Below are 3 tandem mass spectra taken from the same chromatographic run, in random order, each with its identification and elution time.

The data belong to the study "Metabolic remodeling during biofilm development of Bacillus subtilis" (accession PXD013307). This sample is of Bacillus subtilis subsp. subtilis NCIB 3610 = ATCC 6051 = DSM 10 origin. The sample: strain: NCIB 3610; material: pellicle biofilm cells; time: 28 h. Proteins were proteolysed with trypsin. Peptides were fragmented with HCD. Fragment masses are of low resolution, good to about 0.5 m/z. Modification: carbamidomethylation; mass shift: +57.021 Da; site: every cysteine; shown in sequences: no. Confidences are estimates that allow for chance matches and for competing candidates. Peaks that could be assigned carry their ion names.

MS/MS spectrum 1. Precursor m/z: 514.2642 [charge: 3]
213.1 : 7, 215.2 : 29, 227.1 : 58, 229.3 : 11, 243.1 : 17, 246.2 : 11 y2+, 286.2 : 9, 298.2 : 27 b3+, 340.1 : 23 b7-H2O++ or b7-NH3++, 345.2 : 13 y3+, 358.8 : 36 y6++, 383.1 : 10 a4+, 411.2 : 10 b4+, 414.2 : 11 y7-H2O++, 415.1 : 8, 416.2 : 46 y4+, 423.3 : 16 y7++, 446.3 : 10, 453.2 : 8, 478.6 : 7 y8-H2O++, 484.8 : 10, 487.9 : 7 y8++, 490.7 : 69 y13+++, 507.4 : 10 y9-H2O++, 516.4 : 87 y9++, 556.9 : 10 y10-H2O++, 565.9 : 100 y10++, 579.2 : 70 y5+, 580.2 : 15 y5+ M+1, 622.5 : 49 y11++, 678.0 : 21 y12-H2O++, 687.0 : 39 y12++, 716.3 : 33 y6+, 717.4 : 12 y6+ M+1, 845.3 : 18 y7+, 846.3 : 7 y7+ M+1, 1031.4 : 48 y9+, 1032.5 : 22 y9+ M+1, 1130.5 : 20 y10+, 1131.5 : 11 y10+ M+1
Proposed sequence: APEIVGEEHYAVAR (confidence 99%)
Eluted at 36.2 min

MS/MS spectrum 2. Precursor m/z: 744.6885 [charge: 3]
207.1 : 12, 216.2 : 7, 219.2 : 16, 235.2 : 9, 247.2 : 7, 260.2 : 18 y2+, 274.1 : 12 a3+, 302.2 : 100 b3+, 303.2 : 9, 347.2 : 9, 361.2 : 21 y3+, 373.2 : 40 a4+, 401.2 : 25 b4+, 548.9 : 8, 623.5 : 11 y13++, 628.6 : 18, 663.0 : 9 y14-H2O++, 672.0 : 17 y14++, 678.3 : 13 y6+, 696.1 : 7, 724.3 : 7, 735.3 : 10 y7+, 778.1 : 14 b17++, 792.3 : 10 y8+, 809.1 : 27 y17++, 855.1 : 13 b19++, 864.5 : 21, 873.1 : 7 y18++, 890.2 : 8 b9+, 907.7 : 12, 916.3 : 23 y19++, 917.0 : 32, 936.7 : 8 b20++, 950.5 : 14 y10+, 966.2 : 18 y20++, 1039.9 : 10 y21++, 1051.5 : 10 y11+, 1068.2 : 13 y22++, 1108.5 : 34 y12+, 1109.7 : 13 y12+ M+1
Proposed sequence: PGFVSQGGCPHGTGTGGPGYTIK (confidence 99%)
Eluted at 37.2 min

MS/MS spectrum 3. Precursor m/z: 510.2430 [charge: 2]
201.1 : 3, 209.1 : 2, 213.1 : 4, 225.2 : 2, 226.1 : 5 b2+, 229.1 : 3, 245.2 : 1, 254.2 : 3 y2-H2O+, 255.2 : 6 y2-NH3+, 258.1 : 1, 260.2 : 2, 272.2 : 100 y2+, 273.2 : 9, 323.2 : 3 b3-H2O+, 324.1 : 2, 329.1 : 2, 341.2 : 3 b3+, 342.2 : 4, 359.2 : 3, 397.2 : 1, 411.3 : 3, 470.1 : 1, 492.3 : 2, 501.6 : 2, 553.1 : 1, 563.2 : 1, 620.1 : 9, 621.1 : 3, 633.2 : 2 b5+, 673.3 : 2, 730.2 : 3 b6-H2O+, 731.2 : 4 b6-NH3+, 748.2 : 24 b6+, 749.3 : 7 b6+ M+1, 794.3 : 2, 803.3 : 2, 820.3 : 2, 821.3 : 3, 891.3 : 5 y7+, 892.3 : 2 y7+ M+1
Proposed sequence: KPDEYDPR (confidence 99%)
Eluted at 24.4 min